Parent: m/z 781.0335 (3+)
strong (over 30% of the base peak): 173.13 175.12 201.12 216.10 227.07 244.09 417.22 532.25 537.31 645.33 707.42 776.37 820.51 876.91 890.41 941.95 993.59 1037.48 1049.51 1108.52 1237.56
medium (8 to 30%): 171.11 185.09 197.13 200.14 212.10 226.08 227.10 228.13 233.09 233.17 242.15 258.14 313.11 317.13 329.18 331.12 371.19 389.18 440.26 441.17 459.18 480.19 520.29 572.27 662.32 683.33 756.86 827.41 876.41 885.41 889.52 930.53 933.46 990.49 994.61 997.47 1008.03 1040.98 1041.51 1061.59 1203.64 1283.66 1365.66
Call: DQSQIQEFKEAFNMIDQNR, probability 0.99
Molecular formula: C99H153N29O35S | Calculated mass: 2340.0805 Da | Mass error: -0.8 ppm | Cleavages seen: 15 of 18 | Stretches of unproven order: D1-Q2, Q6-E7, Q17-N18
Annotation: y(1)+ = 175.12 | y(3)+ = 417.22 | y(4)+ = 532.25 | y(5)+ = 645.33 | y(6)+ = 776.37 | y(7)+ = 890.41 | y(8)+ = 1037.48 | y(9)+ = 1108.52 | y(10)+ = 1237.56 | y(11)+ = 1365.66 | y(11)++ = 683.33 | y(12)++ = 756.86 | y(14)++ = 885.41 | y(15)++ = 941.95 | y(17)++ = 1049.51 | b(2)+ = 244.09 | b(3)+ = 331.12 | b(4)+ = 459.18 | b(5)+ = 572.27 | y(14)-H2O++ = 876.41 | y(14)-NH3++ = 876.91 | y(15)-NH3++ = 933.46 | y(16)-NH3++ = 997.47 | y(17)-NH3++ = 1040.98 | b(2)-H2O+ = 226.08 | b(2)-NH3+ = 227.07 | b(3)-H2O+ = 313.11 | b(4)-H2O+ = 441.17 | a(2)+ = 216.10 | internal QI = 242.15 | internal KE = 258.14 | internal SQI = 329.18 | internal IQE = 371.19

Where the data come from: The material is from Homo sapiens. The data were collected using HCD fragmentation.